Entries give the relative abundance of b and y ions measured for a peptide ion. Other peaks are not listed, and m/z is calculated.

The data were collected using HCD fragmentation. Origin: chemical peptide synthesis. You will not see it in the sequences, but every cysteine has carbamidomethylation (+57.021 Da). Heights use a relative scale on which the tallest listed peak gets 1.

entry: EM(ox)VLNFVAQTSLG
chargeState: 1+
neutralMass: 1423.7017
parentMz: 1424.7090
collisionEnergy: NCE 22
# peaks
576.299(0.120) (y(6))
675.367(0.100) (y(7))
750.349(0.480) (b(6))
822.436(0.130) (y(8))
849.417(1.000) (b(7))
920.455(0.540) (b(8))
936.479(0.180) (y(9))
1048.513(0.840) (b(9))
1149.561(0.910) (b(10))
1236.593(0.260) (b(11))
1349.677(0.440) (b(12))
END

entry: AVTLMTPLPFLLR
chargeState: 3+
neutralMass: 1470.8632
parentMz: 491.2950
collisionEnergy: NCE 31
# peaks
171.113(0.210) (b(2))
175.119(0.100) (y(1))
272.160(0.040) (b(3))
288.203(0.060) (y(2))
323.208(0.360) (y(5)^2)
385.245(0.010) (b(4))
401.287(0.140) (y(3))
548.355(0.240) (y(4))
617.333(0.030) (b(6))
645.408(1.000) (y(5))
758.492(0.090) (y(6))
827.470(0.010) (b(8))
855.545(0.050) (y(7))
956.593(0.010) (y(8))
END

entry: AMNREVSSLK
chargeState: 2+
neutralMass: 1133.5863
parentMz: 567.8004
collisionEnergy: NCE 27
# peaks
147.113(0.570) (y(1))
260.197(0.140) (y(2))
347.229(0.060) (y(3))
434.261(0.150) (y(4))
438.206(0.090) (b(8)^2)
533.329(0.120) (y(5))
602.271(0.110) (b(5))
662.372(0.050) (y(6))
701.340(0.160) (b(6))
788.372(0.110) (b(7))
875.404(0.580) (b(8))
932.516(0.080) (y(8))
988.488(1.000) (b(9))
END